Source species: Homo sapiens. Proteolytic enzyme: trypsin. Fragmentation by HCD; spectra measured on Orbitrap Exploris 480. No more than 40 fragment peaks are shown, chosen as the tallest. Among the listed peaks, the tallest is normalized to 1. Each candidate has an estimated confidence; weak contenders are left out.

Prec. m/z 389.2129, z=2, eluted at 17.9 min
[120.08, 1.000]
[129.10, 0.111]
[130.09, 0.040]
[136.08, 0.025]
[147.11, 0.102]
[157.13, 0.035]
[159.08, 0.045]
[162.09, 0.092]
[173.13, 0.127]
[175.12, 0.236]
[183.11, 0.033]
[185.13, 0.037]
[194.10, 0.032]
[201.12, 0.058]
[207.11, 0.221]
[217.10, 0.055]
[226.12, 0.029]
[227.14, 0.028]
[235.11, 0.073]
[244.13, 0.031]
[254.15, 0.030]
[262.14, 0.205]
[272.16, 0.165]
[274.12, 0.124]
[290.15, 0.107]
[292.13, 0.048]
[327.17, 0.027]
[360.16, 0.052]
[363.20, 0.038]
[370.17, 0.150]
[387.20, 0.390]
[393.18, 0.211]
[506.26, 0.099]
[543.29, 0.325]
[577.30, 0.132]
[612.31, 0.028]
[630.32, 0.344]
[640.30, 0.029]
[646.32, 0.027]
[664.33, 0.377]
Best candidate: ISALMDK (very strong)
Mods: none | Elemental formula: C33H60N8O11S | Backbone bonds with an ion: 6 of 6 | Protein match: Charged multivesicular body protein 1b (CHMP1B, Q7LBR1) | Residues: 111-117 | Protein's organism: Homo sapiens | Observed mass: 776.411 Da | Order not shown by the fragments: none
Fragment annotation:
[120.08, 1.000] <none>
[129.10, 0.111] <y1-H2O>
[130.09, 0.040] <y1-NH3>
[136.08, 0.025] <none>
[147.11, 0.102] <y1>
[157.13, 0.035] <none>
[159.08, 0.045] <none>
[162.09, 0.092] <none>
[173.13, 0.127] <a2>
[175.12, 0.236] <none>
[183.11, 0.033] <b2-H2O>
[185.13, 0.037] <none>
[194.10, 0.032] <none>
[201.12, 0.058] <b2>
[207.11, 0.221] <none>
[217.10, 0.055] <none>
[226.12, 0.029] <none>
[227.14, 0.028] <none>
[235.11, 0.073] <none>
[244.13, 0.031] <none>
[254.15, 0.030] <b3-H2O>
[262.14, 0.205] <y2>
[272.16, 0.165] <b3>
[274.12, 0.124] <none>
[290.15, 0.107] <none>
[292.13, 0.048] <none>
[327.17, 0.027] <none>
[360.16, 0.052] <int. LMD>
[363.20, 0.038] <none>
[370.17, 0.150] <none>
[387.20, 0.390] <none>
[393.18, 0.211] <y3>
[506.26, 0.099] <y4>
[543.29, 0.325] <none>
[577.30, 0.132] <y5>
[612.31, 0.028] <none>
[630.32, 0.344] <none>
[640.30, 0.029] <none>
[646.32, 0.027] <y6-H2O>
[664.33, 0.377] <y6>
Apparently also in the isolation window: FSGVPDR, 2+, precursor 389.20. Ions: y1 175.12, b2 235.11, y2 290.15, b3 292.13, y3 387.20, y5 543.29, y6 630.32